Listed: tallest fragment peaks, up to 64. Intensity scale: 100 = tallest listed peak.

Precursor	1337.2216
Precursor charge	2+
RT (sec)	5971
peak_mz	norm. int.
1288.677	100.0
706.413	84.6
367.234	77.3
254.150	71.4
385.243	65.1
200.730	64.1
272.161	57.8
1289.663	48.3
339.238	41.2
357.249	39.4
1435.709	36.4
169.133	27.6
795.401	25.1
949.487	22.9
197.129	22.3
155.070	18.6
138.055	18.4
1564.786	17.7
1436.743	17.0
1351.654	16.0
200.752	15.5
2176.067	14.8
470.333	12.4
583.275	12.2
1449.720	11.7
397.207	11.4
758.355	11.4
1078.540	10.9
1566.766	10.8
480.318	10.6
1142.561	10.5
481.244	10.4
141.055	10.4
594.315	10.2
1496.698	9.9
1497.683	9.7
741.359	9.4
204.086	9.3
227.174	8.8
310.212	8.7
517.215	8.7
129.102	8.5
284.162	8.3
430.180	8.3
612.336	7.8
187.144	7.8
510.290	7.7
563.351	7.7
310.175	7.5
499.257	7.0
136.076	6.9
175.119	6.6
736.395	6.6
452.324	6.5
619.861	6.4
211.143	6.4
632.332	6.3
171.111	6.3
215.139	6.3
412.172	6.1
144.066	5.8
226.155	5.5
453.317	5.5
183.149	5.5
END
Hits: {"LGTIIPVSNTIEFPLENEPVLSYK": "90%"}
Formula: C124H197N27O38
Intensity explained: 58%
Cleavages seen: 11 of 23
Protein: Multifunctional fusion protein (LOC551113, A0A7M7GYT3)
Protein positions: 21-44
Protein's organism: Apis mellifera
Peptide ends: one end was not made by the enzyme
Residues whose order the peaks leave open: L1-G2, I5-I11, E12-F13, P14-L15, N17-E18, P19-V20, Y23-K24
Peak labels:
1288.677  y11
706.413  y6
367.234  b4-H2O
254.150  b3-H2O
385.243  b4
272.161  b3
357.249  a4
169.133  PV-CO internal
949.487  y8
197.129  PV internal
1564.786  y13
583.275  PLENE internal
397.207  y3
1078.540  y9
480.318  b5-H2O
227.174  II internal
310.212  IPV internal
129.102  y1-H2O
284.162  PVS internal
612.336  PVSNTI internal
187.144  TI-CO internal
510.290  y4
310.175  y2
136.076  imm. Y
211.143  IP internal
171.111  b2
215.139  TI internal
183.149  IP-CO internal

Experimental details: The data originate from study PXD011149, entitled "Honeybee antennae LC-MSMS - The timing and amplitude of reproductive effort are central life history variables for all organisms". The sample was taken from Apis mellifera. Proteolysis was carried out with trypsin. Measurements were performed with Q Exactive as the instrument.